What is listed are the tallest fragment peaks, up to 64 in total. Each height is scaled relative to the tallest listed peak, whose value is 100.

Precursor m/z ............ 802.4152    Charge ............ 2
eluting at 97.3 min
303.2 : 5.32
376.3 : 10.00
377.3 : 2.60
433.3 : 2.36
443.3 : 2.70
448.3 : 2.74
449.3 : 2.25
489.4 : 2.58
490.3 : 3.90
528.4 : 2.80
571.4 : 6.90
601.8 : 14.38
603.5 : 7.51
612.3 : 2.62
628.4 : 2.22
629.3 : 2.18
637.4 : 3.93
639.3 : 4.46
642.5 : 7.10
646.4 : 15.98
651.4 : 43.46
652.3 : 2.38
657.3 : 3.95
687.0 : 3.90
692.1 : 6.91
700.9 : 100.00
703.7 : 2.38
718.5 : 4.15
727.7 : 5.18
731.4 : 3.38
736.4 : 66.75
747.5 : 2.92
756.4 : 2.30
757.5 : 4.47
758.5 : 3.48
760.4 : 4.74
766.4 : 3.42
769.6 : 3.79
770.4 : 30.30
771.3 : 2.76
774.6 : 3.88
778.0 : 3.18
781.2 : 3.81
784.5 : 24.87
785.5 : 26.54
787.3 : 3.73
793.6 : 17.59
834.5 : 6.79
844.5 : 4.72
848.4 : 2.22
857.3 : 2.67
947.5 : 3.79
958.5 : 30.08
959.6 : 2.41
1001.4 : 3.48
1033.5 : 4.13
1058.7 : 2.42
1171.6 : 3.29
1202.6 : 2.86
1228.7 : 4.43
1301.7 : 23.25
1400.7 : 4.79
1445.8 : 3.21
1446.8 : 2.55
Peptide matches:
1. [+229.1629]-DLIADSNPM[+15.9949]VVAN, probability 0.99
Modified residues: a TMT 6/10/11-plex tag on the N-terminus and oxidation on M9
Precursor mass error: +2.0 ppm
Intensity explained: 23%
Termini: one end was not made by the enzyme
Interpreted peaks: b7 (958.5) | b10 (1301.7) | parent-H2O^2 (793.6) | y6 (646.4) | b4 (642.5) | b3 (571.4) | y3 (303.2) | b11 (1400.7) | y7 (760.4) | b6 (844.5) | b5 (757.5) | y10 (1033.5) | b9 (1202.6) | b7 M+1 (959.6) | y6-H2O (628.4)

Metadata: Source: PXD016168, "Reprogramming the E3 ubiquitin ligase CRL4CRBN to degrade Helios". This one is from Homo sapiens. Sample details: run type: fraction series; strain: Jurkat; material: cells; health: T-cell acute lymphoblastic leukemia cell line; time: 4 hours; tmt channels: vehicle (DMSO) x3, ALV1 1 µM, ALV2 1 µM; fraction: 7. Enzymatic digestion was performed using trypsin. The instrument in this experiment was Orbitrap Fusion Lumos; ions were fragmented by CID. Fragment masses are of low resolution, good to about 0.5 m/z.